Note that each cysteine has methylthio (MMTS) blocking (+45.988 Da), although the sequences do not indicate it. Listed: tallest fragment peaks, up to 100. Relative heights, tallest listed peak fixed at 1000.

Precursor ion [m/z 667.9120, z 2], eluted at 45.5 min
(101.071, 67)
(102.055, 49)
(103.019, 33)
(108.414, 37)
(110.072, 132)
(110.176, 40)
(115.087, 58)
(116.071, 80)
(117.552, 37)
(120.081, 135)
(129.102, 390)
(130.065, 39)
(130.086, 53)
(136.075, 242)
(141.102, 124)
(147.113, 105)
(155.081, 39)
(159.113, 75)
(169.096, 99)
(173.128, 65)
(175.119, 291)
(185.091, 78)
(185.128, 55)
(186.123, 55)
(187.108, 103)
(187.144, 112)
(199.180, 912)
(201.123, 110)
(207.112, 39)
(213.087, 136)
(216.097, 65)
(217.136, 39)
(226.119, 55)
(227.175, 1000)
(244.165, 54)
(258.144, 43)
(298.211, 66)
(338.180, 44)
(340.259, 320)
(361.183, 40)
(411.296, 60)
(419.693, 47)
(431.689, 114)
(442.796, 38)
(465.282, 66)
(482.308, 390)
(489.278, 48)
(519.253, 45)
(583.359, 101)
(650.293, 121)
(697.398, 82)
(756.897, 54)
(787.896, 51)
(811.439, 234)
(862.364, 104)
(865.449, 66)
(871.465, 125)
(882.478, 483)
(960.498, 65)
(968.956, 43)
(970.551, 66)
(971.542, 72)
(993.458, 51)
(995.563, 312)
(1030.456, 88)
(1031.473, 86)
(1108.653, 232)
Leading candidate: LIIIANNTPPLR
Probability correct: 99%
PTMs: none
Chemical formula: C61H107N17O16
Theoretical neutral mass: 1333.8082 Da
Share of listed intensity explained: 55%
Backbone bonds with an ion: 8 of 11
Protein: Large ribosomal subunit protein eL30 (LOC103508696, A0A3Q0IX82)
Species: Diaphorina citri
Order not fixed by the main ion series: P9-L11
Labelled peaks: 175.119 [y1 +R] | 482.308 [y4 +PPL] | 583.359 [y5 +T] | 697.398 [y6 +N] | 811.439 [y7 +N] | 882.478 [y8 +A] | 995.563 [y9 +I] | 1108.653 [y10 +I] | 227.175 [b2 +LI] | 340.259 [b3 +I] | 465.282 [y4-NH3] | 865.449 [y8-NH3] | 489.278 [y9-H2O 2+] | 199.180 [a2] | 185.128 [int. IA] | 216.097 [int. NT] | 298.211 [int. IIA] | 411.296 [int. IIIA]

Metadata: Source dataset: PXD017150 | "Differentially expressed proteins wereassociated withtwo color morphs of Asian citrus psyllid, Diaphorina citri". The sample was obtained from Diaphorina citri. Proteins were cut into peptides with trypsin. Acquisition was done on Q Exactive.